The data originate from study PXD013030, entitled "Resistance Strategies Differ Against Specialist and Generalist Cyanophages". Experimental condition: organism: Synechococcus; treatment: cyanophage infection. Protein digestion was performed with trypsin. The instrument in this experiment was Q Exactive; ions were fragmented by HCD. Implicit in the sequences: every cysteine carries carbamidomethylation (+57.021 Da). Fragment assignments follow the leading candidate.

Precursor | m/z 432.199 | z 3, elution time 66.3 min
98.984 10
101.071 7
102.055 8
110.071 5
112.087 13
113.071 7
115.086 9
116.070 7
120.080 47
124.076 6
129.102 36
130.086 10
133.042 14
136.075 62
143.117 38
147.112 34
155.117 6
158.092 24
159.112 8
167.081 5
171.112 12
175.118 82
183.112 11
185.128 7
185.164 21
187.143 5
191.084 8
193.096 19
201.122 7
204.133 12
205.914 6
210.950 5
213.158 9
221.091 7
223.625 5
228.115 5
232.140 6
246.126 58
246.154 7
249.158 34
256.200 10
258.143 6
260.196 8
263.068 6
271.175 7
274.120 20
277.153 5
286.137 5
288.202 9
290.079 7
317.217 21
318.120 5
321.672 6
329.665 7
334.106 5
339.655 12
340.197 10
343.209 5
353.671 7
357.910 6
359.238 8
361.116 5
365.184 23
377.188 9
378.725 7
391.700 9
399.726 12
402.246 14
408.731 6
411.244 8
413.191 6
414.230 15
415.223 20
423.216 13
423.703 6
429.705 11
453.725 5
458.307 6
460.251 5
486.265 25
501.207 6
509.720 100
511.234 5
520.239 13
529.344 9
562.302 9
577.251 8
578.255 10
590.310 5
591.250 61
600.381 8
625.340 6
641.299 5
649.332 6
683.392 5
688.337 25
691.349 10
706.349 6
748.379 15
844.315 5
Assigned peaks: 175.118: y1 | 223.625: y3 2+ | 329.665: y5 2+ | 365.184: y6 2+ | 429.705: y7 2+ | 509.720: y8 2+ | 591.250: y9 2+ | 277.153: b2 | 158.092: y1-NH3 | 641.299: y5-NH3 | 501.207: y8-NH3 2+ | 249.158: a2 | 361.116: internal CEA | 102.055: immonium E | 112.087: immonium R-NH3 | 133.042: immonium C(cam) | 136.075: immonium Y
Top hit: LYCEAPDRDR
Match confidence: high, 99%
Mods: only the fixed ones | Molecular formula: C53H83N17O19S | Intensity explained: 34% | Bonds covered: 7 of 9 | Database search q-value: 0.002 | Order not shown by the fragments: P6-D7, R8-D9